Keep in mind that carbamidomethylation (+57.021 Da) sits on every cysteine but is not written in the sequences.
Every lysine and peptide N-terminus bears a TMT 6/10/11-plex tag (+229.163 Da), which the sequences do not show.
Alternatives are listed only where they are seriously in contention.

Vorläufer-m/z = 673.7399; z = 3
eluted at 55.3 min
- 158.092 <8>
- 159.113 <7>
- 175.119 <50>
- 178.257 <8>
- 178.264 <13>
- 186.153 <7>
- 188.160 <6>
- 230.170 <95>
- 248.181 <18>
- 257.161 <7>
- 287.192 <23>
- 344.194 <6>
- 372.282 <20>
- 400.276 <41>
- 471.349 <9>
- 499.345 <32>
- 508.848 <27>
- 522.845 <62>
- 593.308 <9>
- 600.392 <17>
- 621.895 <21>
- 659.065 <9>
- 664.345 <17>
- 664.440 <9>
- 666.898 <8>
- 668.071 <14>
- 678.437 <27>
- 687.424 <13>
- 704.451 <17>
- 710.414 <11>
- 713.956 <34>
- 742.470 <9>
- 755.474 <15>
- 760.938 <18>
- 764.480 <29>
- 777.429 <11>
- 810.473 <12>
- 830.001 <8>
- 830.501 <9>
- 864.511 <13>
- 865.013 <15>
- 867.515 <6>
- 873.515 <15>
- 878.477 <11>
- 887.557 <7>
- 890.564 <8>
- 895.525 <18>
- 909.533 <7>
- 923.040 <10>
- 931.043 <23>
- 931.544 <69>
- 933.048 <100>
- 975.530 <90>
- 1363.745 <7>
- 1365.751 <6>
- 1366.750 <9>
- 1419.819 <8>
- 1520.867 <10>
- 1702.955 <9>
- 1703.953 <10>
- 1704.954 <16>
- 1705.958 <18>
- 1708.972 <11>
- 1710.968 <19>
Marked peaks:
175.12: y1 +R
593.31: y5
664.35: y6 +A
777.43: y7 +L
878.48: y8 +T
975.53: y9 +P
666.90: y10 2+ +K
1419.82: y11 +S
710.41: y11 2+
1520.87: y12 +T
760.94: y12 2+
810.47: y13 2+ +V
287.19: b1 +G
400.28: b2 +L
499.35: b3 +V
600.39: b4 +T
687.42: b5 +S
522.85: b6 2+ +K
621.90: b8 2+ +PT
678.44: b9 2+ +L
713.96: b10 2+ +A
764.48: b11 2+ +T
830.00: b12 2+ +M
873.52: b13 2+ +S
158.09: y1-NH3
257.16: y2-NH3
344.19: y3-NH3
755.47: b11-H2O 2+
864.51: b13-H2O 2+
372.28: a2
471.35: a3
668.07: precursor-NH3 3+
230.17: whole tag
830.50: b12 2+ isotope
865.01: b13-H2O 2+ isotope
Sequence: GLVTSKPTLATMSVR
Assignment confidence: confident
Could also be: none
Theoretical neutral mass: 2018.1964 Da
Mass error: +0.7 ppm
Share of listed intensity explained: 62%
Cleavages seen: 14 of 14
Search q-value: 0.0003
Organism: Cricetulus griseus
Neutral mass: 2018.198 Da
Order not shown by the fragments: none

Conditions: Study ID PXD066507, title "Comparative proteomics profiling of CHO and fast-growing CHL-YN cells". Sample source (organism): Cricetulus griseus. Digestion: trypsin. Fragmentation: HCD; instrument: Orbitrap Fusion Lumos.